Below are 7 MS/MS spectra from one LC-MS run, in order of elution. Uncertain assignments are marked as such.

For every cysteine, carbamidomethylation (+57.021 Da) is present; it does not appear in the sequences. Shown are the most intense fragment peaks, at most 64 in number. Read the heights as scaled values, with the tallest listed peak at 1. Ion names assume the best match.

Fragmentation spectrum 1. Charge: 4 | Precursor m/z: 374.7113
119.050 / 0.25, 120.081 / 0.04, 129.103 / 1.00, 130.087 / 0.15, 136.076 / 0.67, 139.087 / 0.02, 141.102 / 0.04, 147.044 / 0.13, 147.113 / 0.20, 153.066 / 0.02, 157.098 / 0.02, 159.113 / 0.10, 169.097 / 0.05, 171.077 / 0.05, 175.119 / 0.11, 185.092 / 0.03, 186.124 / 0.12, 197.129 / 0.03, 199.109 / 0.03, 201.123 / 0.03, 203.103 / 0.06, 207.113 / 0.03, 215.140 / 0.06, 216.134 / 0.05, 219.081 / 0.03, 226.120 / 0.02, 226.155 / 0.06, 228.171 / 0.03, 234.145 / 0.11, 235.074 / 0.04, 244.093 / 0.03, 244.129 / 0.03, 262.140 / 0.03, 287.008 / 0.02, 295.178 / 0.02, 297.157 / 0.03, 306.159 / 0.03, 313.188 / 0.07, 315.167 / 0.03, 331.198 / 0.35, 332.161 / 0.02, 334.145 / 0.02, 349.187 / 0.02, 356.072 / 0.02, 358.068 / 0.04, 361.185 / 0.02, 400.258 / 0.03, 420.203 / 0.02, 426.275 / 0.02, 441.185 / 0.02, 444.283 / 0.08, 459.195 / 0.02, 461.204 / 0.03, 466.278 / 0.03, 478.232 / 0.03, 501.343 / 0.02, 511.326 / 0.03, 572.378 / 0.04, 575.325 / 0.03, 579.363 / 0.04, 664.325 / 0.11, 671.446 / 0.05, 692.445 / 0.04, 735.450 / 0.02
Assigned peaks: 129.103 y1-H2O; 130.087 y1-NH3; 136.076 immonium Y; 147.113 y1; 157.098 y3-H2O++; 216.134 y2-H2O; 234.145 y2; 297.157 int(GKE-H2O); 313.188 y3-H2O; 315.167 int(GKE); 331.198 y3; 332.161 b3-NH3; 334.145 int(SM[Oxidation]V); 349.187 b3; 426.275 y4-H2O; 444.283 y4; 461.204 b4-NH3; 478.232 b4; 572.378 y5; 671.446 y6
Possible identities: {"YGKELSM[Oxidation]VKIPSK": "99%"}

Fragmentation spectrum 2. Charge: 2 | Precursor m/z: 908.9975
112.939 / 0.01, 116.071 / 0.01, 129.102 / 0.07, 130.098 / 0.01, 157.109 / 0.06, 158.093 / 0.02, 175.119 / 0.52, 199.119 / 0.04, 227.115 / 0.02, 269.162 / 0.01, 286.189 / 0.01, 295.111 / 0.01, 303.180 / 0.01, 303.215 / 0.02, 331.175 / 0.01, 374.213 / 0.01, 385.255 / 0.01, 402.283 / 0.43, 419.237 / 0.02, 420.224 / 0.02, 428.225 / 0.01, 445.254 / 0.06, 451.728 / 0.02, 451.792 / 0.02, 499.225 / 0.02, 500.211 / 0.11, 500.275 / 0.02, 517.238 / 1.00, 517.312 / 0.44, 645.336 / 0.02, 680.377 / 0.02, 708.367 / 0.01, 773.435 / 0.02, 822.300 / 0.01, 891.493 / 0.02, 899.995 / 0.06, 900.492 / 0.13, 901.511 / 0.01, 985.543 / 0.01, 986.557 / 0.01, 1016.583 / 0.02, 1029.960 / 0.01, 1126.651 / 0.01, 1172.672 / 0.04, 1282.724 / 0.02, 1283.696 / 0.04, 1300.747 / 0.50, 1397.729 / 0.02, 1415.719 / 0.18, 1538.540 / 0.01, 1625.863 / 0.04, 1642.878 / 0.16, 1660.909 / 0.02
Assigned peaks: 157.109 y1-H2O; 158.093 y1-NH3; 175.119 y1; 227.115 b2-NH3; 286.189 y2-NH3; 303.180 a3; 303.215 y2; 331.175 b3; 385.255 y3-NH3; 402.283 y3; 428.225 b9-NH3++; 499.225 b5-H2O; 500.211 b5-NH3; 500.275 y4-NH3; 517.238 b5; 517.312 y4; 645.336 b6; 708.367 b14++; 899.995 p-H2O++; 900.492 p-NH3++; 985.543 b10; 1016.583 y9; 1172.672 y11; 1300.747 y12; 1397.729 b14-H2O; 1415.719 b14; 1625.863 b16-NH3; 1642.878 b16; 1660.909 y16
Possible identities: {"RSSADKGVALSLDDVKR": "99%"}

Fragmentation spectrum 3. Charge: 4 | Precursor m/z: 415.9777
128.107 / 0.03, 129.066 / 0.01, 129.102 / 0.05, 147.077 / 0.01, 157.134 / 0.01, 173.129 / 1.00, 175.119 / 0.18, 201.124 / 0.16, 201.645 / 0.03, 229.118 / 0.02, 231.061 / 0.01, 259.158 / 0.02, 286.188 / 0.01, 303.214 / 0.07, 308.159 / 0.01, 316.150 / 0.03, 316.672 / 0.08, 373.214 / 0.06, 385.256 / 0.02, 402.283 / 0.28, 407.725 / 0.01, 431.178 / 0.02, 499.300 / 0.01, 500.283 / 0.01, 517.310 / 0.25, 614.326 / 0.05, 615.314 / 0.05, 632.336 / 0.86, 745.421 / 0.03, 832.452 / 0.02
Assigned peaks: 147.077 a2; 173.129 int(LS-CO); 175.119 y1; 201.124 int(LS); 201.645 y3++; 229.118 int(LD); 231.061 int(DD); 259.158 y4++; 286.188 y2-NH3; 303.214 y2; 308.159 y5-NH3++; 316.150 int(SLD); 316.672 y5++; 373.214 y6++; 385.256 y3-NH3; 402.283 y3; 407.725 y7-H2O++; 431.178 int(SLDD); 499.300 y4-H2O; 500.283 y4-NH3; 517.310 y4; 614.326 y5-H2O; 615.314 y5-NH3; 632.336 y5; 745.421 y6; 832.452 y7
Possible identities: {"SSADKGVALSLDDVKR": "90%"}

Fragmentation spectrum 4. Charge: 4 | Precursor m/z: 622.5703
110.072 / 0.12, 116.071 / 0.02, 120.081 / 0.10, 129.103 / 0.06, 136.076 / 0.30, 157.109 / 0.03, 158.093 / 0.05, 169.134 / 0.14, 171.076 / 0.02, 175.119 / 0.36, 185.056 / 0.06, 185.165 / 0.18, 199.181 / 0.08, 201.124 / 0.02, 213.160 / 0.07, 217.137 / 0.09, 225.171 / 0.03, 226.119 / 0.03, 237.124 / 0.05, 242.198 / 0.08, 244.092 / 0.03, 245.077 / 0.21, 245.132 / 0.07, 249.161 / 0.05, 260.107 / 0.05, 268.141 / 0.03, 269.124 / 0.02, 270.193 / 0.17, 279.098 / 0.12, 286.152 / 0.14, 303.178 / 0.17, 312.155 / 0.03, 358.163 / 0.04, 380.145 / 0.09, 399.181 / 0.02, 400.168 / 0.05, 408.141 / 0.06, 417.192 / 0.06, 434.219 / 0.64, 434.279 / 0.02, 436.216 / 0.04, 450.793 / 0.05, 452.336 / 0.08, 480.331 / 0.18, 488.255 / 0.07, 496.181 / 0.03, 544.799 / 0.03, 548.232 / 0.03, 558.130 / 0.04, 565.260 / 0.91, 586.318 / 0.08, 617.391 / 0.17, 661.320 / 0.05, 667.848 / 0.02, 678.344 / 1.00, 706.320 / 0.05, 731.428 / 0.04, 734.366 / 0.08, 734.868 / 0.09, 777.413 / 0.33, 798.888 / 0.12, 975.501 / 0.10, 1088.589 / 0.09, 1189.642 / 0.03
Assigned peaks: 110.072 immonium H; 136.076 immonium Y; 157.109 y1-H2O; 158.093 y1-NH3; 175.119 y1; 185.165 int(LV-CO); 213.160 int(LV); 217.137 int(LM-CO); 242.198 a2; 244.092 int(NE); 245.077 int(ED); 245.132 int(LM); 260.107 int(MQ); 270.193 b2; 279.098 int(YD); 286.152 y2-NH3; 303.178 y2; 358.163 int(EDI); 380.145 int(TYD); 408.141 int(YDE); 417.192 y3-NH3; 434.219 y3; 452.336 a4; 480.331 b4; 488.255 b8++; 496.181 int(HNED); 544.799 b9++; 548.232 y4-NH3; 565.260 y4; 586.318 b10-H2O++; 617.391 b5; 661.320 y5-NH3; 667.848 b11-H2O++; 678.344 y5; 706.320 int(PIHNED); 731.428 b6; 734.366 b12++; 734.868 b12++ iso1; 777.413 y6; 798.888 b13++; 975.501 b8; 1088.589 b9; 1189.642 b10
Possible identities: {"RIPIHNEDITYDELVLMMQR selected as M+1": "90%"}

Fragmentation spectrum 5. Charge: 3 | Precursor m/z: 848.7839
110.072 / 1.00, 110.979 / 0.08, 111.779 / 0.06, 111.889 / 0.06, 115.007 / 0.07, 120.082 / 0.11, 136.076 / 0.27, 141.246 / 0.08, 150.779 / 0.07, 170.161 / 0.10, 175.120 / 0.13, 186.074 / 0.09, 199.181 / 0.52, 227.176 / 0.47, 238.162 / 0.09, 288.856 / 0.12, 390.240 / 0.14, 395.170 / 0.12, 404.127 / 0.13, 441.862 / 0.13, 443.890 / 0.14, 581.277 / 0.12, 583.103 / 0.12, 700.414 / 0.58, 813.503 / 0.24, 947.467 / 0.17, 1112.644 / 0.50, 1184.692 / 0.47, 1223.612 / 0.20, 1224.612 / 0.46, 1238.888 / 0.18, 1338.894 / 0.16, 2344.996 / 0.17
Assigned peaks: 110.072 immonium H; 120.082 immonium F; 136.076 immonium Y; 175.120 y1; 199.181 int(LL-CO); 227.176 int(LL); 395.170 int(HAGE); 700.414 y6; 813.503 y7; 1112.644 y10; 1224.612 b10
Possible identities: {"[Acetyl]-FSQVSKNDLYHAGELLALLNNR": "60%"}

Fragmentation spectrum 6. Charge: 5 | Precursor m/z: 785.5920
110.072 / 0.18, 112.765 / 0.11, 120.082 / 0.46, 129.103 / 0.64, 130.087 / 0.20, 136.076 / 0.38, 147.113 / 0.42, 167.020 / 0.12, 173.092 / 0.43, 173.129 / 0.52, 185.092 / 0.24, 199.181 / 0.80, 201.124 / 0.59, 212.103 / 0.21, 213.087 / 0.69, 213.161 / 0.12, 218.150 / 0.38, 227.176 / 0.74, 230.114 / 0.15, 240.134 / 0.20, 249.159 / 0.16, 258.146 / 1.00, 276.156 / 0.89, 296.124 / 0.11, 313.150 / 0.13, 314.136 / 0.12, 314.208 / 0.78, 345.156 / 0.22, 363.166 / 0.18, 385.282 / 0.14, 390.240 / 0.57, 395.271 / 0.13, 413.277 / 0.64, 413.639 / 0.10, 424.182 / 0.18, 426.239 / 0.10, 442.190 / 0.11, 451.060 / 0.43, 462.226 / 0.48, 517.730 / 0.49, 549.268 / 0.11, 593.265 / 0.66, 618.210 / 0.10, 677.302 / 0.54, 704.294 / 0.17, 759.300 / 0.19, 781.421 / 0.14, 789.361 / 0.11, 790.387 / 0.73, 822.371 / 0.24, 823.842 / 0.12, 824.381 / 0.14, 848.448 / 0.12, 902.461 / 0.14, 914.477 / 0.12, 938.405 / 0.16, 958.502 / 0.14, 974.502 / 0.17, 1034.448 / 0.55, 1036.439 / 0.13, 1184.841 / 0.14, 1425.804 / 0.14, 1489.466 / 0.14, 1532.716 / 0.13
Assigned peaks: 110.072 immonium H; 120.082 immonium F; 129.103 y1-H2O; 130.087 y1-NH3; 136.076 immonium Y; 147.113 y1; 258.146 y2-H2O; 276.156 y2; 296.124 int(PDT-H2O); 314.136 int(PDT); 345.156 b3-H2O; 363.166 b3; 517.730 y9++; 549.268 b5; 593.265 y5; 704.294 y6-NH3; 789.361 y13-H2O++; 822.371 y7; 1034.448 y9
Possible identities: {"FSQVSKNDLYHAGELLALLNNRYEIPDTQMADEK selected as M+1": "40%", "FSQVSKN[Deamidated]DLYHAGELLALLNNRYEIPDTQMADEK": "15%"}

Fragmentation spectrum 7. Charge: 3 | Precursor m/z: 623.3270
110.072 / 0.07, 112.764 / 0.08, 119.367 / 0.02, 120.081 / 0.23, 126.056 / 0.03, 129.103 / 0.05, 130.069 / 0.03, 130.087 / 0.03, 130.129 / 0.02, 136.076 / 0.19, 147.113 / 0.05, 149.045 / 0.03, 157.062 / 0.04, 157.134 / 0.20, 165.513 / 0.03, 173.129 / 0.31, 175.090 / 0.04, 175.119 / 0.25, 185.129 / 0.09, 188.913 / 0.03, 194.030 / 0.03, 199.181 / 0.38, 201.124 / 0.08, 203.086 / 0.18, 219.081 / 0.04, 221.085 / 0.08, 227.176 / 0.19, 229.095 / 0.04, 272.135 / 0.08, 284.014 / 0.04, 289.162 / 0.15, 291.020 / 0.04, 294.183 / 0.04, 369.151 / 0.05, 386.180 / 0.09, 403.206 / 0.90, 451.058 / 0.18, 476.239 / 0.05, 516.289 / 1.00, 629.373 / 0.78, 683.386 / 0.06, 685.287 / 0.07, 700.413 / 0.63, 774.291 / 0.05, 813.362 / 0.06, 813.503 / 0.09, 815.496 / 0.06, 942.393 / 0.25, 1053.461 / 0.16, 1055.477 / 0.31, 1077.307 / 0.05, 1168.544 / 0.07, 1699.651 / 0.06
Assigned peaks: 110.072 immonium H; 136.076 immonium Y; 157.062 b1; 157.134 int(LA-CO); 175.119 y1; 185.129 int(LA); 199.181 int(LL-CO); 227.176 int(LL); 229.095 int(NN); 272.135 y2-NH3; 289.162 y2; 386.180 y3-NH3; 403.206 y3; 516.289 y4; 629.373 y5; 683.386 y6-NH3; 685.287 b5; 700.413 y6; 813.362 b7; 813.503 y7; 942.393 b8; 1055.477 b9; 1168.544 b10
Possible identities: {"[Acetyl]-NDLYHAGELLALLNNR": "99%"}

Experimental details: organism=Homo sapiens. Digestion protease: trypsin. Fragment ions were generated by HCD.